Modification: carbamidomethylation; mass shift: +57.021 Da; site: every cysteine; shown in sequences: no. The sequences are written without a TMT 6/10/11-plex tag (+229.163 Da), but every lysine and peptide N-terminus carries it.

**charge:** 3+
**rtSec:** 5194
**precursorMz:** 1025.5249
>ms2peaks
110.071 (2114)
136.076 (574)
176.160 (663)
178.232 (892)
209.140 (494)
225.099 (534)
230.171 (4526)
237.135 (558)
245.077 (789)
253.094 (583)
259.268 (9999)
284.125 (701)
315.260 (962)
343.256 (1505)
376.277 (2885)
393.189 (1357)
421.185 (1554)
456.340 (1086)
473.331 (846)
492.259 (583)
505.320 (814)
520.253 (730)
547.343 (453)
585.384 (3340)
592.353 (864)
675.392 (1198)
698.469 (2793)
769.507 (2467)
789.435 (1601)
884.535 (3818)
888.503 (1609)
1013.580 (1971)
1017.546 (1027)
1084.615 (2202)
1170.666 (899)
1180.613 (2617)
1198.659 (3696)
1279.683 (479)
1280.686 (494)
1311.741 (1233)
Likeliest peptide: ILELADEANIPADHVYEVNM[Oxidation]SEK (confidence 0.90)
Calculated mass: 3073.5684 Da | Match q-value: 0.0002 | Species: Bacillus subtilis | Stretches of unproven order: P11-M20
Ion assignments: 110.07 (H immonium); 136.08 (Y immonium); 209.14 (int. HV-CO); 225.10 (int. DH-CO); 230.17 (cleaved tag); 237.14 (int. HV); 245.08 (int. DE); 253.09 (int. DH); 284.13 (int. PAD); 315.26 (a1); 343.26 (b1); 376.28 (y1); 421.19 (int. PADH); 456.34 (b2); 505.32 (y2); 520.25 (int. PADHV); 585.38 (b3); 592.35 (y3); 675.39 (y4-CH4SO); 698.47 (b4); 769.51 (b5); 789.44 (y5-CH4SO); 884.54 (b6); 888.50 (y6-CH4SO); 1013.58 (b7); 1017.55 (y7-CH4SO); 1084.62 (b8); 1170.67 (a9); 1180.61 (y8-CH4SO); 1198.66 (b9); 1279.68 (y9-CH4SO); 1280.69 (y9-CH4SO+i); 1311.74 (b10)

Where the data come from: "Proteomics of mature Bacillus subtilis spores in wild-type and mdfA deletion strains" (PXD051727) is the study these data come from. Organism(s): Bacillus subtilis PY79. Conditions of this sample: strain: PY79; material: mature spores; extract: high pH reversed-phase peptide fraction; fraction: 2. Proteins were cut into peptides with trypsin. Instrument used: Orbitrap Fusion.